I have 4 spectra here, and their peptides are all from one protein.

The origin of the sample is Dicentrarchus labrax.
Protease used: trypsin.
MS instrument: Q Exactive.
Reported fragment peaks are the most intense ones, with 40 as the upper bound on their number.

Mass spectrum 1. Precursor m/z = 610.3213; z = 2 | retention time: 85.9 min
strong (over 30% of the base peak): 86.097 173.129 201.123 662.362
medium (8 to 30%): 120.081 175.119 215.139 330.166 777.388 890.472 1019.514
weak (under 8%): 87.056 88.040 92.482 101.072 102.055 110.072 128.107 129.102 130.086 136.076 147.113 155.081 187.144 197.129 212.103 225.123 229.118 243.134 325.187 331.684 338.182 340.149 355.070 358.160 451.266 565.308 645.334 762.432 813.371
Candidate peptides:
1. SLELDPNLYR (prob. 99%)
Peaks accounted for:
Imm-L/I	86.10
Imm-N	87.06
Imm-D	88.04
Imm-E	102.06
Imm-Y	136.08
a2	173.13
y1	175.12
b2	201.12
PN internal	212.10
LE-CO internal	215.14
LE-H2O internal	225.12
LD internal	229.12
LE internal	243.13
PNL internal	325.19
b3	330.17
y5^2	331.68
y2	338.18
ELD-H2O internal	340.15
ELD internal	358.16
y3	451.27
y4	565.31
y5-NH3	645.33
y5	662.36
y6	777.39
y7	890.47
y8	1019.51

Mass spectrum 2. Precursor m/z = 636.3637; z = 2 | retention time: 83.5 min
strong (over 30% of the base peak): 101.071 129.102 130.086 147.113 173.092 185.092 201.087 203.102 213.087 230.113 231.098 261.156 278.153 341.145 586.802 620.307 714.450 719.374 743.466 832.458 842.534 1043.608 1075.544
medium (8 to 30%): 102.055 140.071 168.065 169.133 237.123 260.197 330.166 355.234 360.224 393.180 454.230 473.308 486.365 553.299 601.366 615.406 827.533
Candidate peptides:
1. AETQVQELLLK (prob. 99%)
Peaks accounted for:
Imm-Q	101.07
Imm-E	102.06
y1-H2O	129.10
y1-NH3	130.09
y1	147.11
a2	173.09
b2	201.09
y2	260.20
y4	486.37
y5	615.41
y6	743.47
y7	842.53
Further peaks fit a co-eluting peptide: TESELLQIVNK [z=2] - b2 231.10, y2 261.16, y3 360.22, y4 473.31, y5 601.37, y6 714.45, y7 827.53, y9 1043.61

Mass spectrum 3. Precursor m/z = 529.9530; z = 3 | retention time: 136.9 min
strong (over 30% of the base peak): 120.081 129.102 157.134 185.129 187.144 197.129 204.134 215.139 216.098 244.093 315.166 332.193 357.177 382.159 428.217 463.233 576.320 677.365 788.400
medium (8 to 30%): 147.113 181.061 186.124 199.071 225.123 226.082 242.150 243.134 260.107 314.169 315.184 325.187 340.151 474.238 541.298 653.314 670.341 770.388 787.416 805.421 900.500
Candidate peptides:
1. NELAIELQTLMQGK (prob. 99%)
Peaks accounted for:
y1-H2O	129.10
y1	147.11
LA-CO internal	157.13
LA internal	185.13
y2-H2O	186.12
TL-CO internal	187.14
TL-H2O internal	197.13
y2	204.13
TL internal	215.14
a2	216.10
EL-H2O internal	225.12
b2-H2O	226.08
LQ internal	242.15
EL internal	243.13
b2	244.09
MQ internal	260.11
ELA internal	314.17
y3-NH3	315.17
y3	332.19
b3-NH3	340.15
b3	357.18
b4	428.22
y4	463.23
QTLM internal	474.24
b5	541.30
y5	576.32
b6-NH3	653.31
b6	670.34
y6	677.37
y7-H2O	787.42
y7-NH3	788.40
y7	805.42
y8-H2O	900.50

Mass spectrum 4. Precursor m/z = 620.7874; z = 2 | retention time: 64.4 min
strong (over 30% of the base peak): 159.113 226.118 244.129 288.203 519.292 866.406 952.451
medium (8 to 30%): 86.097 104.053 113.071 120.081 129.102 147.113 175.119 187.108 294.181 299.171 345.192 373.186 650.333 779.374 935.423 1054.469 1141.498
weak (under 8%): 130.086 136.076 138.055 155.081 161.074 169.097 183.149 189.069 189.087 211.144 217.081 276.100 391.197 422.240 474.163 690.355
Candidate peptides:
1. VSGMSEMPGAFK (prob. 99%)
Peaks accounted for:
Imm-M	104.05
Imm-F	120.08
y1-H2O	129.10
y1-NH3	130.09
y1	147.11
PG internal	155.08
a2	159.11
GM-CO internal	161.07
b2-H2O	169.10
b2	187.11
GM internal	189.07
SE-CO internal	189.09
SE internal	217.08
b3-H2O	226.12
b3	244.13
SGM internal	276.10
y2	294.18
PGAF internal	373.19
y4	422.24
y5	519.29
y6	650.33
y7	779.37
y8	866.41
y10	1054.47
y11	1141.50

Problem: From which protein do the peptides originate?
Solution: Myosin-9 (LOC127357124, A0A8C4IEE6).